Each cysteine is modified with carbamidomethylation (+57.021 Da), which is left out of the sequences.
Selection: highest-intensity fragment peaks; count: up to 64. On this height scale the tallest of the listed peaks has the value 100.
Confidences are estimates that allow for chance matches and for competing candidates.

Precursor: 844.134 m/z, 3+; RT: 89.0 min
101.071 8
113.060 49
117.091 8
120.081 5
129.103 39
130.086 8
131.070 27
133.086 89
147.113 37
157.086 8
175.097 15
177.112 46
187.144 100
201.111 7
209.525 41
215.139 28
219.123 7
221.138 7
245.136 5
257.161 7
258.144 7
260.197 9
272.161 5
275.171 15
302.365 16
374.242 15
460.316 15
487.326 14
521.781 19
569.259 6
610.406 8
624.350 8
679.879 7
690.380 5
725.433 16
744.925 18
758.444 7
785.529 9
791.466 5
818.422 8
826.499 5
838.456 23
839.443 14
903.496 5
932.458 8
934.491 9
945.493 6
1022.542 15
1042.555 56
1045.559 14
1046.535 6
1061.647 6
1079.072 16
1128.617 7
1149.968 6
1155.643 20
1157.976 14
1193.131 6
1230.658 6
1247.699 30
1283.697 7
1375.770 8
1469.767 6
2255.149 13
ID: VRQLLDTTDIQGEEFAKVIVQK
Match confidence: 99%
Chemical formula: C112H188N30O36
Calculated mass: 2529.3803 Da
Backbone bonds with an ion: 11 of 21
Protein match: Receptor-interacting serine/threonine-protein kinase 2 (RIPK2, O43353)
Protein's organism: Homo sapiens
Measured neutral mass: 2529.380 Da
Residues the ladder does not order: V1-L5, T7-D9, G12-E13, E14-F15, A16-V18
Peak identities: 147.11 (y1), 275.17 (y2), 374.24 (y3), 487.33 (y4), 785.53 (y7), 1061.65 (y9), 1247.70 (y11), 624.35 (y11²⁺), 1375.77 (y12), 744.93 (y13²⁺), 903.50 (y16²⁺), 610.41 (b5), 725.43 (b6), 1042.56 (b9), 521.78 (b9²⁺), 1155.64 (b10), 1283.70 (b11), 1469.77 (b13), 1022.54 (b18²⁺), 1079.07 (b19²⁺), 1128.62 (b20²⁺), 129.10 (y1-H2O), 130.09 (y1-NH3), 257.16 (y2-H2O), 258.14 (y2-NH3), 679.88 (y12-NH3²⁺), 120.08 (b2-NH3²⁺), 838.46 (prec-NH3³⁺), 101.07 (immonium Q)

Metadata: The sample derives from Homo sapiens. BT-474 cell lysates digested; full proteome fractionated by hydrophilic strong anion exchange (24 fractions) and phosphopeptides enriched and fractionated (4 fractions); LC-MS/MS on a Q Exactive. Sample details: material: cultured breast cancer cells. The sample was digested using trypsin. Which fragmentation method? HCD.